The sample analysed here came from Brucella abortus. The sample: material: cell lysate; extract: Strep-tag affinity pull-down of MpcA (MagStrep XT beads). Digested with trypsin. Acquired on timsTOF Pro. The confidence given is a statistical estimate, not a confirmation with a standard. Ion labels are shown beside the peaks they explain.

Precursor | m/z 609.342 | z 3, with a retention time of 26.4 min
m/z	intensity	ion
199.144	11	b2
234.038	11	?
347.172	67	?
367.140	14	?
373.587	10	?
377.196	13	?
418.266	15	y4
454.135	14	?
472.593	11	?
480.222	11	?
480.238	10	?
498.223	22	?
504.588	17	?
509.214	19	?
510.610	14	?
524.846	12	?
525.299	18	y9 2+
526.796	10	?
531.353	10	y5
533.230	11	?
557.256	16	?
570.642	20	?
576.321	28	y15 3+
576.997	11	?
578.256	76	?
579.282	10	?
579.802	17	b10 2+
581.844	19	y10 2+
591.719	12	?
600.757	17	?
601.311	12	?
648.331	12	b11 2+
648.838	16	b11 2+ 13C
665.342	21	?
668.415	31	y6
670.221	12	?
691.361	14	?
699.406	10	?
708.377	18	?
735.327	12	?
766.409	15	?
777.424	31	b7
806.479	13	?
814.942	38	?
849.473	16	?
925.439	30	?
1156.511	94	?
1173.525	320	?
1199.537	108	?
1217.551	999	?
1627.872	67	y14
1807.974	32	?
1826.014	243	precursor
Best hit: VVVNHDIPFHHIAVTK [strong, 90%]
Modifications: none
Molecular formula: C85H132N24O21
Theoretical neutral mass: 1824.9999 Da
Intensity explained: 19%
Backbone bonds with an ion: 7 of 15
From protein: Formyltetrahydrofolate deformylase (purU, Q579C8)
Location: 128-143
Order taken from the database: V3-D6, P8-H10, A13-K16